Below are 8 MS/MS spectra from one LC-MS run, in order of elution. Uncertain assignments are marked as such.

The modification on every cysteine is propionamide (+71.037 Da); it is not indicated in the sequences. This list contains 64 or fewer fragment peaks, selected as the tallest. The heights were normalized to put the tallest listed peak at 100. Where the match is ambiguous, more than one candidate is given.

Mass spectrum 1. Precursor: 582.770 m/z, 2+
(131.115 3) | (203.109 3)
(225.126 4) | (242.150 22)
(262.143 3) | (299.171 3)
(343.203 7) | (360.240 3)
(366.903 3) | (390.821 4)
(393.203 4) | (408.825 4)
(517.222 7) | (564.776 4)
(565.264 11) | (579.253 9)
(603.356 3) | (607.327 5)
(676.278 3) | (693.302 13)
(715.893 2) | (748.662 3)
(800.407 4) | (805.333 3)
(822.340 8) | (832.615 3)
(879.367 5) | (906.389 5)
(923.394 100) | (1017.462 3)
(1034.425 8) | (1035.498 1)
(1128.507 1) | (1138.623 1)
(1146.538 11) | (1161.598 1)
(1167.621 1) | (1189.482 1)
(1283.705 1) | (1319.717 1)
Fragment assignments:
  225.126 b2-NH3
  242.150 b2
  343.203 b3
  517.222 y9-H2O 2+
  579.253 y5
  676.278 y6-NH3
  693.302 y6
  822.340 y7
  923.394 y8
  1034.425 y9-NH3
Likeliest peptide: LQTENGEMSR, probable
Monoisotopic mass: 1163.5241 Da
Bonds covered: 4 of 9
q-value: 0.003

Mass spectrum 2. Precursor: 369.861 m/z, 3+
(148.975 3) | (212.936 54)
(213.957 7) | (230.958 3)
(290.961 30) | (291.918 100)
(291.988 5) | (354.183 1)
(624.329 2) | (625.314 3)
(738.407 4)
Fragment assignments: none
Likeliest peptide: unknown

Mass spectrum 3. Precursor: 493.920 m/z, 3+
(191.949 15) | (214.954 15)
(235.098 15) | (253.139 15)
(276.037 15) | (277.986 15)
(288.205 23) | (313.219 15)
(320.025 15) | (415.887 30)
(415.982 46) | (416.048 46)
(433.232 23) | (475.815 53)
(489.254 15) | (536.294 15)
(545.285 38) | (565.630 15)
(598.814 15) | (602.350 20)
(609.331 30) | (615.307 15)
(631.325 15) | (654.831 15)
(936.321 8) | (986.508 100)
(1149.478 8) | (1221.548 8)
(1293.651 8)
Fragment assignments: none
Likeliest peptide: unknown

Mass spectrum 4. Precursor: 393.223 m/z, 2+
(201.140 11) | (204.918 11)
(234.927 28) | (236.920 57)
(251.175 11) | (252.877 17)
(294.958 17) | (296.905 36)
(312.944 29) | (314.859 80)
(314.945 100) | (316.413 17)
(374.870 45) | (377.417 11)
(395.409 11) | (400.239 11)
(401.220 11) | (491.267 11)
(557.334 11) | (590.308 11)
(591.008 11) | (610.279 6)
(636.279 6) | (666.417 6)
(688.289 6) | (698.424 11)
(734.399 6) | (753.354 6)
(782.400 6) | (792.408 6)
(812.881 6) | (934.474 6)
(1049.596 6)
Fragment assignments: none
Likeliest peptide: no confident match

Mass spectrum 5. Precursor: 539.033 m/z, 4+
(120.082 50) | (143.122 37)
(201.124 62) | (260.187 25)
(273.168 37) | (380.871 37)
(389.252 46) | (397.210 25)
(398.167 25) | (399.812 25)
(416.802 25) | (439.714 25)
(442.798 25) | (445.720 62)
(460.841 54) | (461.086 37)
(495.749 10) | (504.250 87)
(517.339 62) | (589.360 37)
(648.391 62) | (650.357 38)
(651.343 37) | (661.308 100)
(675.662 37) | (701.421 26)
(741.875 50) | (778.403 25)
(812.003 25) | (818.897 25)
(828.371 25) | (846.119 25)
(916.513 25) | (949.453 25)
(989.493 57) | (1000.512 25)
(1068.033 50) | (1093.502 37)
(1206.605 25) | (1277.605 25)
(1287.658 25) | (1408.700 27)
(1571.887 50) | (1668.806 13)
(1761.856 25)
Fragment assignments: none
Likeliest peptide: no reliable match

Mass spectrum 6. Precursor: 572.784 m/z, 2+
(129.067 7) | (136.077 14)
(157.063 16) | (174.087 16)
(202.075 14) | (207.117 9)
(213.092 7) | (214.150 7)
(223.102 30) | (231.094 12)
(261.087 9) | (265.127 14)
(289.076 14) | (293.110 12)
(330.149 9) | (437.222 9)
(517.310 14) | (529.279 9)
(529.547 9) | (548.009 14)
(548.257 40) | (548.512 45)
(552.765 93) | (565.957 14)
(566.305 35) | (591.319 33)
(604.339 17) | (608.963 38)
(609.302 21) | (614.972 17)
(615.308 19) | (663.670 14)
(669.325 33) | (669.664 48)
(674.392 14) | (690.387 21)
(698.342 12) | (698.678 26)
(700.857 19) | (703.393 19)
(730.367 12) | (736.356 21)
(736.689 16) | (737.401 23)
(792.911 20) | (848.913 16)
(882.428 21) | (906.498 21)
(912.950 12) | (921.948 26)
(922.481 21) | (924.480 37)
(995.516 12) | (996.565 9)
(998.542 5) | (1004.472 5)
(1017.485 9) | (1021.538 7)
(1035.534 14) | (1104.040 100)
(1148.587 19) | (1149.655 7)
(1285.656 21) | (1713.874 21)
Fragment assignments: none
Likeliest peptide: no reliable match

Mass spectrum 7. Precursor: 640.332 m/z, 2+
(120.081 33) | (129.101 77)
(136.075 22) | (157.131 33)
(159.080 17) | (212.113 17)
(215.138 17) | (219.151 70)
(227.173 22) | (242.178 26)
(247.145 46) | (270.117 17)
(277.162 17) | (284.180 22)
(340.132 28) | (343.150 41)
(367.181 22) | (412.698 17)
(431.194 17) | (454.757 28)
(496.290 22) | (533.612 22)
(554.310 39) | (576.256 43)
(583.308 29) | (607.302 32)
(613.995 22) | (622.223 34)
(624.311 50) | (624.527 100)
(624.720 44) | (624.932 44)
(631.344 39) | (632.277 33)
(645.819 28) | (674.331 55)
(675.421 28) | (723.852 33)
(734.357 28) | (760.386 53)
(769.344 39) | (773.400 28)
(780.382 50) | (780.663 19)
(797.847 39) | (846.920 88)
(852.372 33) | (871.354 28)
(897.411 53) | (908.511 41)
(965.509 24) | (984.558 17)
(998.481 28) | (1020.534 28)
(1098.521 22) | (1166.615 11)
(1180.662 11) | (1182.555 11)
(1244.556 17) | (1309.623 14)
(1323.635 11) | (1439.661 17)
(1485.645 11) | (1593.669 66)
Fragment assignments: none
Likeliest peptide: unknown

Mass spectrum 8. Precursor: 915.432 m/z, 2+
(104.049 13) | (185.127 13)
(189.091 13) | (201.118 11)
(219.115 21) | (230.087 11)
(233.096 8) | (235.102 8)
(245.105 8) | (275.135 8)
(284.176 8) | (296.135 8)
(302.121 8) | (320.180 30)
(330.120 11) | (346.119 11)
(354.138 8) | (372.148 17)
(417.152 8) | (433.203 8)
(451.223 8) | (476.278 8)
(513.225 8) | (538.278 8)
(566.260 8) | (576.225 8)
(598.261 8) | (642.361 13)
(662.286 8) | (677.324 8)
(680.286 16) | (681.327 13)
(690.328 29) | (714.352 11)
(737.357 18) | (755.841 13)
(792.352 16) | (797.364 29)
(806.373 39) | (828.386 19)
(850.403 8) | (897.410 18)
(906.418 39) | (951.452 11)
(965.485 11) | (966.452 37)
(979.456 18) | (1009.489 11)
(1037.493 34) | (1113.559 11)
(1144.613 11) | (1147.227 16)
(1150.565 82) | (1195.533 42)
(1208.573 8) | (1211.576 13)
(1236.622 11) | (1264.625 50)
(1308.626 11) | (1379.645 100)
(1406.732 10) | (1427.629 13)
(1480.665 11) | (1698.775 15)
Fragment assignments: none
Likeliest peptide: unknown

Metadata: organism=Dicentrarchus labrax. The study tests how high pressure processing (600 MPa, 25 °C, 5 min) affects the quality and shelf life of European sea bass fillets stored at 2 °C, compared with unprocessed control fillets. Label-free SWATH-MS proteomics was run on pooled myofibrillar and sarcoplasmic protein extracts from control and processed fillets after short-term and long-term storage. The sample: run type: pooled QC. Cleaved with trypsin. Instrument used: TripleTOF 5600.